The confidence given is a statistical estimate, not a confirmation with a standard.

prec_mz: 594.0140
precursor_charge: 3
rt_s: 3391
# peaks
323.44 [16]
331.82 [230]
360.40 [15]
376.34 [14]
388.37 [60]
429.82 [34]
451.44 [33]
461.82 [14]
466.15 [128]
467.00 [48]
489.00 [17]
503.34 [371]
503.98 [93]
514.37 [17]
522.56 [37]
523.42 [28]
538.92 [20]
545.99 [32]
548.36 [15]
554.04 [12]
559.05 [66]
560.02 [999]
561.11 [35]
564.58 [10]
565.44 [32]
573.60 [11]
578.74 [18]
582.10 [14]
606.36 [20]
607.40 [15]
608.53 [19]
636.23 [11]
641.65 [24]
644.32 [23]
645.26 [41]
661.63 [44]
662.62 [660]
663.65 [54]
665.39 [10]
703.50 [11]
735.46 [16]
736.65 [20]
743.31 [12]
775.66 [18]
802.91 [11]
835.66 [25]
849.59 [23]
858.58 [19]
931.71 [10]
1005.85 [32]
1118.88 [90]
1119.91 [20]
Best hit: [TMTpro]-APGEAQFIPNK[TMTpro] (confident, 99%)
Modified residues: a TMTpro tag on the N-terminus and a TMTpro tag on K11
Formula: C69[13C]14H132N16[15N]4O22
Theoretical neutral mass: 1779.0176 Da
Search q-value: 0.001
Source protein: Transformation/transcription domain-associated protein (TRRAP, Q9Y4A5)
Residues: 569-579
Taxon: Homo sapiens
Observed mass: 1779.020 Da
Annotation: b_8^2 = 560.02, y_3 = 662.62, b_7^2 = 503.34, y_3^2 = 331.82, b_8 = 1118.88, y_4^2 = 388.37, y_3 isotope = 663.65, b_6^2 = 429.82, y_1 = 451.44, y_2 = 565.44, b_7 = 1005.85, b_4-H2O = 641.65, b_8 isotope = 1119.91

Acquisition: Species sampled: Homo sapiens. Recorded for this sample: strain: Ramos; material: cells. Proteolysis was carried out with trypsin. Fragmentation was done with CID. Fragment tolerance: 0.5 m/z.